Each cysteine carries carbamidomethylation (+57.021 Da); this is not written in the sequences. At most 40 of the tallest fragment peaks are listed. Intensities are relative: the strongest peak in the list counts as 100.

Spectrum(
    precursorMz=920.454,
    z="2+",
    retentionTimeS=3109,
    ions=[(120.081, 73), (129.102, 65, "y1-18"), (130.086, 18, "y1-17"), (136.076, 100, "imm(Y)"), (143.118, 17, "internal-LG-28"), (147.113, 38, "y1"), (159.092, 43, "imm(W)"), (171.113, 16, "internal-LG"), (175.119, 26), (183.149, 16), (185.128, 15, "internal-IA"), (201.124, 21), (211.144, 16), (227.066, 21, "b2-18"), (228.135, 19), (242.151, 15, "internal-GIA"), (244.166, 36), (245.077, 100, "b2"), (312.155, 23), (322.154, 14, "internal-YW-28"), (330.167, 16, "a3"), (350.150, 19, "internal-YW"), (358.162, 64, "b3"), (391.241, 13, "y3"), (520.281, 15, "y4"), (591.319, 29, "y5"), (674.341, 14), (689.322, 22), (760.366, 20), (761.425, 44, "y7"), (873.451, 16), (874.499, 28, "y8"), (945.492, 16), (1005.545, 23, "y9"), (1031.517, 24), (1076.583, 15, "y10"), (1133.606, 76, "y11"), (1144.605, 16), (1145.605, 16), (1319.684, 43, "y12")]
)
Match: EDIYWGAMLGIAEMLK (0.98)
Mods: none
Backbone bonds with an ion: 12 of 15
Observed mass: 1838.893 Da
Stretches of unproven order: E1-D2, G10-I11, M14-L15

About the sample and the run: Peptides were generated by digestion with trypsin. Run on Q Exactive HF, fragmented with HCD.